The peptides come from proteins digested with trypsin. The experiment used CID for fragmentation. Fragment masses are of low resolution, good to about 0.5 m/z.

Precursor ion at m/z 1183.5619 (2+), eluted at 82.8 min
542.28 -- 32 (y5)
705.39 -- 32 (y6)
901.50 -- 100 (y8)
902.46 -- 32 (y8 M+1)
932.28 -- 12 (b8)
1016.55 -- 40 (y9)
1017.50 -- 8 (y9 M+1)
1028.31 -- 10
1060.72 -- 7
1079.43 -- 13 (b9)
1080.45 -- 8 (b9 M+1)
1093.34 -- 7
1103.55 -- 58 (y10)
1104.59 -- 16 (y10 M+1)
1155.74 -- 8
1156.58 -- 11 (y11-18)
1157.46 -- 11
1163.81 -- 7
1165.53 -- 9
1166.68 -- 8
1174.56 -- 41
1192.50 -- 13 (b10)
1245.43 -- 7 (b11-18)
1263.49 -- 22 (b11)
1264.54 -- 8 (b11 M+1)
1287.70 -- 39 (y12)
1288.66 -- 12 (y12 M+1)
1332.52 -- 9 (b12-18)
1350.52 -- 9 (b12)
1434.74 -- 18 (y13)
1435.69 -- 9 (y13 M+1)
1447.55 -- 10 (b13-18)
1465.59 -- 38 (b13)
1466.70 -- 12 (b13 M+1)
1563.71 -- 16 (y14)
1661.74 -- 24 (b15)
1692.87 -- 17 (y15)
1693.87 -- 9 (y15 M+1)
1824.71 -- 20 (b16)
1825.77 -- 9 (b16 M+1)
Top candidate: WSDADVEEFIASDPVYGPQLK (prob. 99%)
PTMs: none
Elemental formula: C108H156N24O36
Monoisotopic mass: 2365.1114 Da
Error: -0.9 ppm
Matched intensity: 86%
Backbone bonds with an ion: 10 of 20
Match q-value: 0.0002
Observed mass: 2365.109 Da
Stretches of unproven order: W1-V6, P14-V15, G17-K21